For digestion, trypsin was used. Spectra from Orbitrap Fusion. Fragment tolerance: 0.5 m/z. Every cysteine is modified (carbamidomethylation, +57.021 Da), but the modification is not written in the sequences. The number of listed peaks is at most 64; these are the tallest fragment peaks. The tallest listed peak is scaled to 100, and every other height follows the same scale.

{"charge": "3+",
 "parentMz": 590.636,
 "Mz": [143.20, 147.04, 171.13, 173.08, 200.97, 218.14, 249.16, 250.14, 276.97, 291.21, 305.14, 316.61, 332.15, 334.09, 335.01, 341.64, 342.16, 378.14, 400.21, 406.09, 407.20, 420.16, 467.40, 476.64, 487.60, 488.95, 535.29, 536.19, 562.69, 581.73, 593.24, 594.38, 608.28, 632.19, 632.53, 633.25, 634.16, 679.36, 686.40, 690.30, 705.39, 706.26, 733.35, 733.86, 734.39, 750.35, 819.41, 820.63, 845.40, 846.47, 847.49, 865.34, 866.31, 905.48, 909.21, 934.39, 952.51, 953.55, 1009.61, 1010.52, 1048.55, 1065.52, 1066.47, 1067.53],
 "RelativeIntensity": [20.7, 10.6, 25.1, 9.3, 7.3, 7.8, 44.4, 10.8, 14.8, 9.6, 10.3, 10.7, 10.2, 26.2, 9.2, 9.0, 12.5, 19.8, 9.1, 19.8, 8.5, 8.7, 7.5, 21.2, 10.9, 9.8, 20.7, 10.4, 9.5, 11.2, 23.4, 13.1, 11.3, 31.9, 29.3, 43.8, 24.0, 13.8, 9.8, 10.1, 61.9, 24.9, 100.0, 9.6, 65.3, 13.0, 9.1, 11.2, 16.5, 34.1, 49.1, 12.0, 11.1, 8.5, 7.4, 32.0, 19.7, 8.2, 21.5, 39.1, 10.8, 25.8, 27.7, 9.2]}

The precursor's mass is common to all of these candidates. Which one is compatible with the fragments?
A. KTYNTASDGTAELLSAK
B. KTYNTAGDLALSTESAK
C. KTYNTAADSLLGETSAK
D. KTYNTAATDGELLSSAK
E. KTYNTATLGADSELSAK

Choice C, KTYNTAADSLLGETSAK.

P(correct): 99%
Ions assigned: 147.04: y1, 218.14: y2, 305.14: y3, 535.29: y5, 705.39: y7, 905.48: y9, 581.73: y12++, 632.19: y13++, 608.28: b5, 679.36: b6, 750.35: b7, 865.34: b8, 952.51: b9, 476.64: b9++, 1065.52: b10, 733.35: b14++, 934.39: b9-H2O, 706.26: y7 isotope, 953.55: b9 isotope